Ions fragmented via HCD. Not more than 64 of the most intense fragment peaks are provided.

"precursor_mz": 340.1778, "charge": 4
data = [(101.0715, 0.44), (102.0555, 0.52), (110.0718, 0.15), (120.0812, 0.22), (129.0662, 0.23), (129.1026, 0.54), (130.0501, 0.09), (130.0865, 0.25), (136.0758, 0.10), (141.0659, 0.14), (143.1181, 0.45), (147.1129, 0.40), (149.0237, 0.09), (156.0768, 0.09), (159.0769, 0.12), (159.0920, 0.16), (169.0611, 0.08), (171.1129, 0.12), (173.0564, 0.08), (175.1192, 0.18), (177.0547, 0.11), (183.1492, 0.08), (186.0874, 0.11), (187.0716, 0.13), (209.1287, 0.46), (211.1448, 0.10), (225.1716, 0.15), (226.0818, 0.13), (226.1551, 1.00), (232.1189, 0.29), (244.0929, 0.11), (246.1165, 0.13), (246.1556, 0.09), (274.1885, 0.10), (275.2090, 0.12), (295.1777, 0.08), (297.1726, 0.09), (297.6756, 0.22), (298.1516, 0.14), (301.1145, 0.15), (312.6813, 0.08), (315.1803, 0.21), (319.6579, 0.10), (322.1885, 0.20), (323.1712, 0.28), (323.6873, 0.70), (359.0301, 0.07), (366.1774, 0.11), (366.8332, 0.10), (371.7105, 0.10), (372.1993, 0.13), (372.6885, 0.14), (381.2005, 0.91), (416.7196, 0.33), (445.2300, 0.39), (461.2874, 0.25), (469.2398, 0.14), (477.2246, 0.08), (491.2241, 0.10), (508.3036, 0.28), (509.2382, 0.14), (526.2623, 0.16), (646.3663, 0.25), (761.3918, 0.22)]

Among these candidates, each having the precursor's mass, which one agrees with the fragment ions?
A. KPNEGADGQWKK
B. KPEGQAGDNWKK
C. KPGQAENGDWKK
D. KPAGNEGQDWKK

Final answer: A, KPNEGADGQWKK.

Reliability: 99%
Fragment ions:
immonium Q	101.0715
immonium E	102.0555
internal GA	129.0662
y1-H2O	129.1026
y1-NH3	130.0865
y1	147.1129
internal EG-CO	159.0769
immonium W	159.0920
internal EG-H2O	169.0611
internal DG	173.0564
internal GQ	186.0874
internal EG	187.0716
b2-NH3	209.1287
internal NE-H2O	226.0818
b2	226.1551
internal NE	244.0929
y2	275.2090
y4++	295.1777
internal NEG	301.1145
internal WK	315.1803
b3-H2O	322.1885
b3-NH3	323.1712
y5++	323.6873
y6-H2O++	372.1993
y6-NH3++	372.6885
y6++	381.2005
y7++	416.7196
y8++	445.2300
y3	461.2874
b4	469.2398
b5-NH3	509.2382
b5	526.2623
y5	646.3663
y6	761.3918